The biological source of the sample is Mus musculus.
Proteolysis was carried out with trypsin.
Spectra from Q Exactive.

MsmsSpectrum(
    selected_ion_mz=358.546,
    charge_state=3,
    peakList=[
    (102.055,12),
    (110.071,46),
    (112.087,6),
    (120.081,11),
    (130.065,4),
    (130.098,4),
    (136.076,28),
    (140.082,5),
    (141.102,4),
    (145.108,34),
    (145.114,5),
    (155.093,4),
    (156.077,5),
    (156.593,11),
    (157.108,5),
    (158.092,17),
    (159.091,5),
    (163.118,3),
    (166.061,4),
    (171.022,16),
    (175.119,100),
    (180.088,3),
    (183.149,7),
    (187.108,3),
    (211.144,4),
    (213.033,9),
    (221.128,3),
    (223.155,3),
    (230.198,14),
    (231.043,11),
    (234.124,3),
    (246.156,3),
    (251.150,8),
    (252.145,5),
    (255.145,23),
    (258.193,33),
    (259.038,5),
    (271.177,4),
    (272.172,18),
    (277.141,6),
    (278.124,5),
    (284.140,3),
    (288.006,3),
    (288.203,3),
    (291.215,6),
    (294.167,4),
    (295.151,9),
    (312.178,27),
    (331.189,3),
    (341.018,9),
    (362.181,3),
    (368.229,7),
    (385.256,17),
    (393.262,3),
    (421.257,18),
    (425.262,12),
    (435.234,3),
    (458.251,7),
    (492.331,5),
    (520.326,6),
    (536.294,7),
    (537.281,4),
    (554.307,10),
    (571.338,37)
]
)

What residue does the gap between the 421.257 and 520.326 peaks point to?
Peak-to-peak difference 99.069; matches valine (V), residue mass 99.068.

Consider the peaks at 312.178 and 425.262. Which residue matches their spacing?
Taking the difference yields 113.084, in agreement with leucine or isoleucine (L/I), residue mass 113.084.

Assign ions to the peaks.
175.119 y1 +R; 312.178 y2 +H; 156.593 y2(2+); 425.262 y3 +L; 554.307 y4 +E; 258.193 b1 +(itraq4)-L; 421.257 b2 +Y; 520.326 b3 +V; 157.108 y1-H2O; 158.092 y1-NH3; 294.167 y2-H2O; 295.151 y2-NH3; 536.294 y4-H2O; 537.281 y4-NH3; 230.198 a1; 393.262 a2; 492.331 a3; 223.155 int(LH-CO); 251.150 int(LH); 102.055 immonium E; 110.071 immonium H; 112.087 immonium R-NH3; 136.076 immonium Y; 145.108 whole tag

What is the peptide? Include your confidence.
* (itraq4)-LYVELHR | 0.99